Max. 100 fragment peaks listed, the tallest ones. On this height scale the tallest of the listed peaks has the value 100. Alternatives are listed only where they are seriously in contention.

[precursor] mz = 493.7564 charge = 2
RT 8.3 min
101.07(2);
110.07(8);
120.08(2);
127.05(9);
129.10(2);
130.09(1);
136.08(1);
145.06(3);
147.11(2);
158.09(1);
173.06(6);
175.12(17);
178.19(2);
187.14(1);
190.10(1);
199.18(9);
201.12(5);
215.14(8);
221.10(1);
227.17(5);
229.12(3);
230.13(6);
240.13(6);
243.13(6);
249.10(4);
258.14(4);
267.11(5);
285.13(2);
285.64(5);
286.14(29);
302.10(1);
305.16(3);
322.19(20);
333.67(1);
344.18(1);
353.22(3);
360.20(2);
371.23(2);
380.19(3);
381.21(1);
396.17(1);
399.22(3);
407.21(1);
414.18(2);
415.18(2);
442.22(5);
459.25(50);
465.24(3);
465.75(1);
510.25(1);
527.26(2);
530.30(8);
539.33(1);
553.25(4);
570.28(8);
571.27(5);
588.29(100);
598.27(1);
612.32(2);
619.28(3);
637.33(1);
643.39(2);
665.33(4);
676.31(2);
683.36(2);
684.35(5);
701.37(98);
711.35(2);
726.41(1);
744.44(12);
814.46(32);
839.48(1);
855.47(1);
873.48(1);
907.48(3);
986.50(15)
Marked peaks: 175.12 = y_1 +R; 322.19 = y_2 +F; 459.25 = y_3 +H; 588.29 = y_4 +E; 701.37 = y_5 +L; 814.46 = y_6 +L; 465.24 = y_7^2+ +D; 173.06 = b_2 +GD; 286.14 = b_3 +L; 399.22 = b_4 +L; 158.09 = y_1-NH3; 305.16 = y_2-NH3; 442.22 = y_3-NH3; 570.28 = y_4-H2O; 571.27 = y_4-NH3; 285.64 = y_4-H2O^2+; 683.36 = y_5-H2O; 684.35 = y_5-NH3; 510.25 = b_5-H2O; 145.06 = a_2; 258.14 = a_3; 371.23 = a_4; 199.18 = internal LL-CO; 201.12 = internal DL-CO; 215.14 = internal LE-CO; 227.17 = internal LL; 229.12 = internal DL; 243.13 = internal LE; 249.10 = internal EH-H2O; 267.11 = internal EH; 285.13 = internal HF; 380.19 = internal LEH; 396.17 = internal EHF-H2O; 414.18 = internal EHF; 527.26 = internal LEHF; 110.07 = Imm-H; 120.08 = Imm-F
Leading candidate: GDLLEHFR
Posterior probability: 80%
Alternative assignments: GDLIEHFR 20%
The I/L forms fit the peaks equally well.
Measured neutral mass: 985.498 Da

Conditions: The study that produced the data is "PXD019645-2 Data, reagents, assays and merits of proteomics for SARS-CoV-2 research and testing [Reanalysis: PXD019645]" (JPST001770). The enzyme used for digestion was trypsin. Acquisition instrument: Orbitrap Fusion Lumos.